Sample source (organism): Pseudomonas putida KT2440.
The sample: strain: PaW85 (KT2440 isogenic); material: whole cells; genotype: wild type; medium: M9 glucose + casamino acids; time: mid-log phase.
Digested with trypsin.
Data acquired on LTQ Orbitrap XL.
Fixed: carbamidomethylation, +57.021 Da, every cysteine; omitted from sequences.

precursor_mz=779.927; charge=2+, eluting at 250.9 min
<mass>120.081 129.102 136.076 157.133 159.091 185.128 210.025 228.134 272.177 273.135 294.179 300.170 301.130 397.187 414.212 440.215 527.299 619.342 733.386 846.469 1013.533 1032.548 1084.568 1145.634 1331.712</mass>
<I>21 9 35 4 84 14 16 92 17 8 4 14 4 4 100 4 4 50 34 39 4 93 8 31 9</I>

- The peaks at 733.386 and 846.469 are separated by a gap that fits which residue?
  The match is leucine or isoleucine (L/I): gap 113.083, residue mass 113.084.

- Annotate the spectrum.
  immonium F 120.081, y(1)-H2O 129.102, immonium W 159.091, b(2) 228.134, internal-WL-CO 272.177, internal-NW-CO 273.135, y(2) 294.179, internal-WL 300.170, internal-NW 301.130, b(3)-NH3 397.187, b(3) 414.212, internal-NPEV 440.215, b(4) 527.299, y(5) 619.342, y(6) 733.386, y(7) 846.469, y(8) 1032.548, y(9) 1145.634, y(10) 1331.712

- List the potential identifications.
  INWLWINPEVFK
Confidence: 99%

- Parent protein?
  Mannose/glucose ABC transporter, glucose-binding periplasmic protein (gtsA, Q88P38), residues 147 to 158.